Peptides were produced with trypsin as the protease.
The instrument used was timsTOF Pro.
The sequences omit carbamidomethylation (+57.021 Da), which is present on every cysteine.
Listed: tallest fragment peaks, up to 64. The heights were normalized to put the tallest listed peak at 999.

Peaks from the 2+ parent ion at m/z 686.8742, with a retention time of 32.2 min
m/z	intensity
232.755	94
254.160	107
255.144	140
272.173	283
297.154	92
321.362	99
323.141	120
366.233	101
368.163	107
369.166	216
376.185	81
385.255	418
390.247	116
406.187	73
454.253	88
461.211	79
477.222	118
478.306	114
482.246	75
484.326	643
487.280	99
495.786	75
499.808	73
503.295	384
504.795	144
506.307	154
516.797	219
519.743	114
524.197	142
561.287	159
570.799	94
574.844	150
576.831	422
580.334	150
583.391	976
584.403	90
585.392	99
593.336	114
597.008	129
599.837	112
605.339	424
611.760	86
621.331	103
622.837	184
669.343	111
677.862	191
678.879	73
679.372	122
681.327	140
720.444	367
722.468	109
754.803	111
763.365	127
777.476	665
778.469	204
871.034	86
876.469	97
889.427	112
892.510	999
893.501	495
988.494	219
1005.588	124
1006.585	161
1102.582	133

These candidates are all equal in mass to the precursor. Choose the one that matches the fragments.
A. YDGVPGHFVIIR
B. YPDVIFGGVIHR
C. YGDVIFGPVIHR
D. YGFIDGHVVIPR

Choice D, YGFIDGHVVIPR. b and y ions matched to peaks: 1 for A, 1 for B, 2 for C and 14 for D.

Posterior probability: 0.99
Matched peaks:
- y8, 892.510
- y5, 583.391
- y7, 777.476
- y4, 484.326
- y11^2+, 605.339
- y10^2+, 576.831
- y3, 385.255
- y9^2+, 503.295
- y6, 720.444
- y2, 272.173
- b9, 988.494
- prec-18^2+, 677.862
- y2-17, 255.144
- y9, 1005.588
- b8, 889.427
- b3, 368.163